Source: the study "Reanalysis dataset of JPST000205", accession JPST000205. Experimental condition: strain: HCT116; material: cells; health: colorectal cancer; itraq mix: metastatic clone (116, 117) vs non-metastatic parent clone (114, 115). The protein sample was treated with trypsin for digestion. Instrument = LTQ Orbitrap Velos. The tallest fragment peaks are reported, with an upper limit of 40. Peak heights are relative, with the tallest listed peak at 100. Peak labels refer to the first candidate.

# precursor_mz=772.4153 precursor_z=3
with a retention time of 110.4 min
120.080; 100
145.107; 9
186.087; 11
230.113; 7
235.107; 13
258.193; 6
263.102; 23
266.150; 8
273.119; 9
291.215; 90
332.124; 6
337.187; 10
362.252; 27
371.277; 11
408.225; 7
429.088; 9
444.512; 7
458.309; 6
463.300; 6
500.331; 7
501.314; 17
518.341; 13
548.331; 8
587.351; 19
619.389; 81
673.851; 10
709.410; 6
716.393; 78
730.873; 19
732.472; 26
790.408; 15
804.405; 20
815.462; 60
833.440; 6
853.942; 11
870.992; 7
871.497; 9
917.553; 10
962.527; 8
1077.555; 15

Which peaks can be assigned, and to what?
| m/z | ion |
|---|---|
| 291.215 | y1 |
| 518.341 | y3 |
| 619.389 | y4 |
| 732.472 | y5 |
| 917.553 | y7 |
| 258.193 | b1 |
| 371.277 | b2 |
| 458.309 | b3 |
| 587.351 | b4 |
| 716.393 | b5 |
| 815.462 | b6 |
| 962.527 | b7 |
| 1077.555 | b8 |
| 500.331 | y3-18 |
| 501.314 | y3-17 |
| 186.087 | GQ internal |
| 230.113 | TQ internal |
| 235.107 | FS internal |
| 263.102 | FD internal |
| 273.119 | SGQ internal |
| 120.080 | Imm-F |
| 145.107 | tag ion |

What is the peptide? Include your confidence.
(itraq4)-LLSEEVFDFSSGQITQVK(itraq4)
Posterior probability: 99%